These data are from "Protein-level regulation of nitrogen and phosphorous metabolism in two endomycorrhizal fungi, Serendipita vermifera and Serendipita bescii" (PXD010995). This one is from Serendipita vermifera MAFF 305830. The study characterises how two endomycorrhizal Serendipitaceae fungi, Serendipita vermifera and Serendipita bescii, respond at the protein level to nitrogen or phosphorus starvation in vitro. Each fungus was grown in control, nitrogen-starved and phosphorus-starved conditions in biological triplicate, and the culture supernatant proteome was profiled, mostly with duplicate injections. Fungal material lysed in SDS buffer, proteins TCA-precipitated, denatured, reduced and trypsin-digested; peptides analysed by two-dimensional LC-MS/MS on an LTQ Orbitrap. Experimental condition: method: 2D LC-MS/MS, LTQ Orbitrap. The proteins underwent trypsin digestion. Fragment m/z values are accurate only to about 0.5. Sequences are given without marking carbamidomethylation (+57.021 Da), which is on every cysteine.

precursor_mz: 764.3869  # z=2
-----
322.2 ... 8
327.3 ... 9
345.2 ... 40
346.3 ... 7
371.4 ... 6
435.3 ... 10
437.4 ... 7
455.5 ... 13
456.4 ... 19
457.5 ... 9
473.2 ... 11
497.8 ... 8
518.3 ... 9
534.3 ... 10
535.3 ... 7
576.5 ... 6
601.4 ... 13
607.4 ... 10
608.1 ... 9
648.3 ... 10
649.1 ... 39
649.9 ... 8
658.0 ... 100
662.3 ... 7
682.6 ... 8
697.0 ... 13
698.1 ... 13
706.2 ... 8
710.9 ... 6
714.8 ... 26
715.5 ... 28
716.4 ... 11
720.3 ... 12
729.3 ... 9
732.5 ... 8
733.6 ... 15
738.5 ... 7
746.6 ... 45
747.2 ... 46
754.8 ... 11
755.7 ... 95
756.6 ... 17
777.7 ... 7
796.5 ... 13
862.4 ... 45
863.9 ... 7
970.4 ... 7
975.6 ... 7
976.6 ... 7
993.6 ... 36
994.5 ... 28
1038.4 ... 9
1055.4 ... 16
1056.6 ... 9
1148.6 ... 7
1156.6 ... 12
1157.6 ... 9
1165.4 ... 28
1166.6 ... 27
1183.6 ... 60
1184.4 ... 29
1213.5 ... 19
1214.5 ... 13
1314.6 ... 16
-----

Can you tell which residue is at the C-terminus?
K, that is, lysine.

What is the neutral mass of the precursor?
Applying (m/z − 1.00728) × 2 yields 1526.759 Da.

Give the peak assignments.
327.3 [y3-H2O]; 345.2 [y3]; 473.2 [y4]; 518.3 [b5-NH3]; 601.4 [y5]; 607.4 [y10(2+)]; 648.3 [b6-H2O]; 658.0 [y11(2+)]; 714.8 [y12(2+)]; 715.5 [y6]; 716.4 [y6 M+1]; 755.7 [precursor-H2O(2+)]; 862.4 [y7]; 975.6 [y8-H2O]; 993.6 [y8]; 994.5 [y8 M+1]; 1038.4 [b9-NH3]; 1055.4 [b9]; 1156.6 [y9]; 1157.6 [y9 M+1]; 1165.4 [b10-H2O]; 1183.6 [b10]; 1184.4 [b10 M+1]; 1213.5 [y10]; 1214.5 [y10 M+1]; 1314.6 [y11]

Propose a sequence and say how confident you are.
VNTGYMFNKQPTK
Confidence in the match: 99%

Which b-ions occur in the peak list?
b9 and b10.